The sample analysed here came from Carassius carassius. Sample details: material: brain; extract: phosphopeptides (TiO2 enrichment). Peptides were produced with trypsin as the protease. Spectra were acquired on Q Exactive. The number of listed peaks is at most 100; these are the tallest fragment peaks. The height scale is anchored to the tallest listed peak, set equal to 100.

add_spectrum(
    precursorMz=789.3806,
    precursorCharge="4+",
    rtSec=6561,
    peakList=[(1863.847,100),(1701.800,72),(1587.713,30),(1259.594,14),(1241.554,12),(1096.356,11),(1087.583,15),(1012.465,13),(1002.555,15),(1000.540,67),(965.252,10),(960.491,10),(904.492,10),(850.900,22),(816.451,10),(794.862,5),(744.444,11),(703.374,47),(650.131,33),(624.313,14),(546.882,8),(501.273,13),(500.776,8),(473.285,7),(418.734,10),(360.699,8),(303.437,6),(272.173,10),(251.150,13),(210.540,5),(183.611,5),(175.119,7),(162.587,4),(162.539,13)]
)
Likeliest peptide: HLMEIPPDATHESEIYM[Oxidation]GSPSITEQGLR
Confidence in the match: highly likely, 90%
Theoretical neutral mass: 3153.4747 Da; Bond coverage: 11 of 27; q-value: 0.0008; Residues the ladder does not order: H1-L2, M3-I5, P6-E14, M17-G18, P20-S21, T23-E24, Q25-L27
Assigned peaks: 175.119 -> y1; 251.150 -> b2; 473.285 -> y4; 500.776 -> y9++; 624.313 -> b5; 703.374 -> y6; 816.451 -> y7; 850.900 -> b15++; 1000.540 -> y9; 1087.583 -> y10; 1587.713 -> b14; 1863.847 -> b16